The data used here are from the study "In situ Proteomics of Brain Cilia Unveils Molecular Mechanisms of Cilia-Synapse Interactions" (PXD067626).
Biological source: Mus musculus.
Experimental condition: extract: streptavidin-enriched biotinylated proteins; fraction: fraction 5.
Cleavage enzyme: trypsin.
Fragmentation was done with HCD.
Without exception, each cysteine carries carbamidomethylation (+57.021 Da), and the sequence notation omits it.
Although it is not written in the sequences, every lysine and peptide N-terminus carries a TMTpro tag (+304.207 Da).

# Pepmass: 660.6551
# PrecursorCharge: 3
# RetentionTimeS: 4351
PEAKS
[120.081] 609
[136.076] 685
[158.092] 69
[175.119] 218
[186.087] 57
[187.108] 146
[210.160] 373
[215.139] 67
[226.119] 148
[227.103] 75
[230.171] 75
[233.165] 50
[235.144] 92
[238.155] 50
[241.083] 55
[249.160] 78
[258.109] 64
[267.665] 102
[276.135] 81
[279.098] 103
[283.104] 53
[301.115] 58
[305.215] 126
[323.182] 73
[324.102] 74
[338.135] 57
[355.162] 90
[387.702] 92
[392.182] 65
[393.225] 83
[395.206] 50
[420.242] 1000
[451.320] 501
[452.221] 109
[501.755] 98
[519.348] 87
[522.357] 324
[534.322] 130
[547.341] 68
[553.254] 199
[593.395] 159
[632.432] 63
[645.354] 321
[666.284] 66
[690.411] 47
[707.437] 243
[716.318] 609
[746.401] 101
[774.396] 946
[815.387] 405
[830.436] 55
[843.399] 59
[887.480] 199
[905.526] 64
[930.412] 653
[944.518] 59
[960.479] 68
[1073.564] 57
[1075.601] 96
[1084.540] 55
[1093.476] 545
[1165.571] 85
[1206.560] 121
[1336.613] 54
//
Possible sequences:
1) DPQELYDVYCFAR (0.99)
Monoisotopic mass: 1978.9420 Da
Mass error: +0.8 ppm
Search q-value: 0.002
Organism: Mus musculus
Observed mass: 1978.943 Da
Order not shown by the fragments: P2-Q3, F11-A12
Matched peaks: 120.08 (imm(F)), 136.08 (imm(Y)), 158.09 (y1-NH3+), 175.12 (y1+), 226.12 (int PQ), 258.11 (int QE), 279.10 (int YD), 305.22 (whole tag), 324.10 (int YC), 355.16 (int PQE), 392.18 (int LYD), 393.23 (y3+), 420.24 (b1+), 553.25 (y4+), 645.35 (b3+), 716.32 (y5+), 746.40 (a4+), 774.40 (b4+), 815.39 (y6+), 887.48 (b5+), 930.41 (y7+), 1093.48 (y8+), 1165.57 (b7+), 1206.56 (y9+)